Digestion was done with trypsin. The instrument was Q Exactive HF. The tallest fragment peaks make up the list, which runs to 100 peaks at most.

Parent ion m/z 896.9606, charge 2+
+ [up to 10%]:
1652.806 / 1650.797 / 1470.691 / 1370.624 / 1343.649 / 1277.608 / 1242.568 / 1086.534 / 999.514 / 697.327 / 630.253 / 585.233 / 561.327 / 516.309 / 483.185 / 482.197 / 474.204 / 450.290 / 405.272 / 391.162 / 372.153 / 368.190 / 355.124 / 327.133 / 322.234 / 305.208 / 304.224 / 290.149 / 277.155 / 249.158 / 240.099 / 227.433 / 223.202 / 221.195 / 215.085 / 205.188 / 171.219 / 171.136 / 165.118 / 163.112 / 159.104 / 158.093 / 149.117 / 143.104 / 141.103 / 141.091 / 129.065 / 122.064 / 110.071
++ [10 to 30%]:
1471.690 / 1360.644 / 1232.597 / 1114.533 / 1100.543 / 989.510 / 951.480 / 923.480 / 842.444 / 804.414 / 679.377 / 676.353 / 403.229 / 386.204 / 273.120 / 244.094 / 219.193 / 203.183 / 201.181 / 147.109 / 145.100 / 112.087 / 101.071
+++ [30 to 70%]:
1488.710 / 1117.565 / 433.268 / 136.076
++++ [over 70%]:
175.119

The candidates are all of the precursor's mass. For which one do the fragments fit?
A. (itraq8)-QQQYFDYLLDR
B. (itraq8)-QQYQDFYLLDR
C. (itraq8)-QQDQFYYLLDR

(C)
Number of matched b and y ions: 12 for A, 11 for B and 17 for C.

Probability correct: 99%
Peak identities: 101.071 = imm(Q), 112.087 = imm(R-NH3), 136.076 = imm(Y), 158.093 = y1-NH3, 175.119 = y1, 244.094 = int. QD, 249.158 = int. YL-CO, 273.120 = y2-NH3, 277.155 = int. YL, 290.149 = y2, 327.133 = int. YY, 372.153 = int. QDQ, 386.204 = y3-NH3, 391.162 = int. DQF, 403.229 = y3, 405.272 = a1, 433.268 = b1, 474.204 = int. FYY, 516.309 = y4, 561.327 = b2, 676.353 = b3, 679.377 = y5, 804.414 = b4, 842.444 = y6, 951.480 = b5, 989.510 = y7, 1100.543 = y8-NH3, 1114.533 = b6, 1117.565 = y8, 1232.597 = y9, 1277.608 = b7, 1343.649 = y10-NH3, 1360.644 = y10